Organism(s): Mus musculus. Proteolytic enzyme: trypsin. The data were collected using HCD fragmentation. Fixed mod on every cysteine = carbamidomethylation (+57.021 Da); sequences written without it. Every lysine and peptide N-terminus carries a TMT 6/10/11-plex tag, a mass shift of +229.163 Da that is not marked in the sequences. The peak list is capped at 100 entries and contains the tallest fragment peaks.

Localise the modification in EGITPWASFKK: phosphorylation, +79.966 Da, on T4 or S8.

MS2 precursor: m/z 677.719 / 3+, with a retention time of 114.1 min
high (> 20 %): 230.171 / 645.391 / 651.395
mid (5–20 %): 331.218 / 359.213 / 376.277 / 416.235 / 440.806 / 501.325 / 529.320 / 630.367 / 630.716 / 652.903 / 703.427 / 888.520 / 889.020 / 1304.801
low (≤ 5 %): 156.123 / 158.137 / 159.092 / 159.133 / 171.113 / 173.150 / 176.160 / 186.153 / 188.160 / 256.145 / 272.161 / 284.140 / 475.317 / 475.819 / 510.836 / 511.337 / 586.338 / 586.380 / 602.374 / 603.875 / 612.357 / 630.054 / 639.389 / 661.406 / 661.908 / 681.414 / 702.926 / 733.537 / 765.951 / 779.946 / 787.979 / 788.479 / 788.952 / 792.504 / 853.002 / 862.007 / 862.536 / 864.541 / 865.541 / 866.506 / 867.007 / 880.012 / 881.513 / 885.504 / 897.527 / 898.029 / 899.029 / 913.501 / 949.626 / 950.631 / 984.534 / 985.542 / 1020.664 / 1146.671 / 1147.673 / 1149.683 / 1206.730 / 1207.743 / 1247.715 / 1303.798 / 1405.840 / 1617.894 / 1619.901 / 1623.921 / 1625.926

A modification at S8 accounts for b4 at 630.367, b6 at 913.501 and b7 at 984.534, whereas one at T4 does not. It is on S8, making the peptide EGITPWAS[Phospho]FKK.

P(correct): 0.99
Explained peaks: imm W 159.092, tag ion 230.171, internal GIT 272.161, a1 331.218, b1 359.213, y1 376.277, b2 416.235, y3++ 440.806, y4-H3PO4++ 475.317, y4-H3PO4++ isotope 475.819, a3 501.325, y5-H3PO4++ 510.836, y5-H3PO4++ isotope 511.337, b3 529.320, a4 602.374, y6-H3PO4++ 603.875, b4-H2O 612.357, b4 630.367, y8-H3PO4++ 702.926, y2 733.537, y10-H3PO4++ 787.979, a6 885.504, b6 913.501, y4-H3PO4 949.626, b7 984.534, b7 isotope 985.542, y5-H3PO4 1020.664, y7-H3PO4 1303.798